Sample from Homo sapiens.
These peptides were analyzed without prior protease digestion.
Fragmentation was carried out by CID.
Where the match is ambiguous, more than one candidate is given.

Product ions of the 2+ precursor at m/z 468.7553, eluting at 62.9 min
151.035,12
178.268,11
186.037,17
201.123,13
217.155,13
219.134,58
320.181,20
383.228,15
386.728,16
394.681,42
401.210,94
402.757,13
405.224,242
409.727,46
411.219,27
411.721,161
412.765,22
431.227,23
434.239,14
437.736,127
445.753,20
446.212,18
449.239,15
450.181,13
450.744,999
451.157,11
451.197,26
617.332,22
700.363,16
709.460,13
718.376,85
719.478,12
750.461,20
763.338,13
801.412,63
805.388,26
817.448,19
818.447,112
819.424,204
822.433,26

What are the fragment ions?
219.13 is y2 +TV, 320.18 is y3 +T, 383.23 is b4, 617.33 is b6 +SF, 718.38 is b7 +T, 819.42 is b8 +T, 201.12 is y2-H2O, 449.24 is y4-H2O, 817.45 is y8-H2O, 700.36 is b7-H2O, 801.41 is b8-H2O

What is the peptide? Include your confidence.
{"TPLASFTTV": "99%"}

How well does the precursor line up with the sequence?
Error in ppm: -0.4 (calculated m/z 468.7555).

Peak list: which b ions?
b4, b6, b7 and b8.

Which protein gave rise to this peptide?
Bromodomain-containing protein 8 (BRD8, Q9H0E9), residues 280 to 288.